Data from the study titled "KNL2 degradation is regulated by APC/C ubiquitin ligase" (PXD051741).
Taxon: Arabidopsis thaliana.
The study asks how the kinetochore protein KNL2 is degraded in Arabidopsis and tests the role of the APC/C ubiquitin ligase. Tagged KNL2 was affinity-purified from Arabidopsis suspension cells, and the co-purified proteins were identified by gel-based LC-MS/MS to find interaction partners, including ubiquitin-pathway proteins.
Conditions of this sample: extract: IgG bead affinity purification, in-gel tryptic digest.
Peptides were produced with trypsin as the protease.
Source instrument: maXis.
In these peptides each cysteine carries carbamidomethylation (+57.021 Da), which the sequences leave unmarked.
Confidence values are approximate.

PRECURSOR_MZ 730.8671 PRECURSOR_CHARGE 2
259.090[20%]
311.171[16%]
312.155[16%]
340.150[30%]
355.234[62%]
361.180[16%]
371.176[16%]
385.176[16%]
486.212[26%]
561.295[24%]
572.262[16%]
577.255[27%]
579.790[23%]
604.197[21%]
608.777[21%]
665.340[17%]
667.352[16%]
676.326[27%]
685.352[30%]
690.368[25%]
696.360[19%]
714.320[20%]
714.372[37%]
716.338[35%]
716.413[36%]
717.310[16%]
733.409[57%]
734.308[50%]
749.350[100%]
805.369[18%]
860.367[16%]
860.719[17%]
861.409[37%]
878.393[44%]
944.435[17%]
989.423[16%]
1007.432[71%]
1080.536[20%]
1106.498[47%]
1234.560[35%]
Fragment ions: 749.350 y7 | 878.393 y8 | 1007.432 y9 | 1106.498 y10 | 1234.560 y11 | 355.234 b3 | 685.352 y7-CH4SO | 989.423 y9-H2O | 608.777 y11-H2O++
ID: LIQVEEPM(ox)AEASK [highly likely, 90%]
Calculated mass: 1459.7228 Da | Precursor error: -2.2 ppm | Explained intensity: 36% | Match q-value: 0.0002 | Precursor neutral mass: 1459.720 Da | Order not fixed by the main ion series: P7-K13